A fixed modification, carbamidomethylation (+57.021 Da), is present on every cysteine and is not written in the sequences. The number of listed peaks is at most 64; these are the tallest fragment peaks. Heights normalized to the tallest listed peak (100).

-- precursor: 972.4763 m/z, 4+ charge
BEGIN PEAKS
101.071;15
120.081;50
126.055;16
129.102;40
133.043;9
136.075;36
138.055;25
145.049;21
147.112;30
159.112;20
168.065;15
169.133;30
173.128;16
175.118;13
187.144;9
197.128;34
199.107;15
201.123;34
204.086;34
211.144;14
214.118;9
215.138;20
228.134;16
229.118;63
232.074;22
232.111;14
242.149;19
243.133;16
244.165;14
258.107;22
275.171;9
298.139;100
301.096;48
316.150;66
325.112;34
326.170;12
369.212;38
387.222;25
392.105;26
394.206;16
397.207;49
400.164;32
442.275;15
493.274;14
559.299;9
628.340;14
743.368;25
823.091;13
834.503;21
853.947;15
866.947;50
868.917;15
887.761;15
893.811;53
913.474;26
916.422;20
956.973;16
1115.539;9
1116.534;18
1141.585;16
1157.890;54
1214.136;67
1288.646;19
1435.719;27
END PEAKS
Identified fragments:
147.112: y1
275.171: y2
559.299: y4
916.422: y7
1116.534: y9
743.368: y12^2
956.973: y16^2
1157.890: y29^3
229.118: b2
316.150: b3
129.102: y1-H2O
298.139: b3-H2O
397.207: b4-H2O
201.123: a2
326.170: internal PVE
101.071: imm(Q)
120.081: imm(F)
Call: LDSVPVEEQEEFKQLSDGIQELQQSLNQDFHQK as its M+1 isotope
Assignment confidence: highly likely, 90%
Next best: none found
PTMs: none | Molecular formula: C168H261N45O61 | Monoisotopic mass: 3884.8705 Da | Share of listed intensity explained: 36% | Cleavages seen: 10 of 32 | Protein: Kinetochore protein Nuf2 (NUF2, Q9BZD4) | Organism: Homo sapiens | Measured neutral mass: 3885.876 Da (M+1 peak) | Order not shown by the fragments: L1-D2, P5-D17, G18-E21, L22-Q24, S25-L26, N27-D29, F30-H31

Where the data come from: The sample was taken from Homo sapiens. Recorded for this sample: method: strong cation exchange fractionation; extract: strong cation exchange peptide fraction; fraction: SCX fraction X. The digest was prepared with trypsin. Acquired with HCD fragmentation.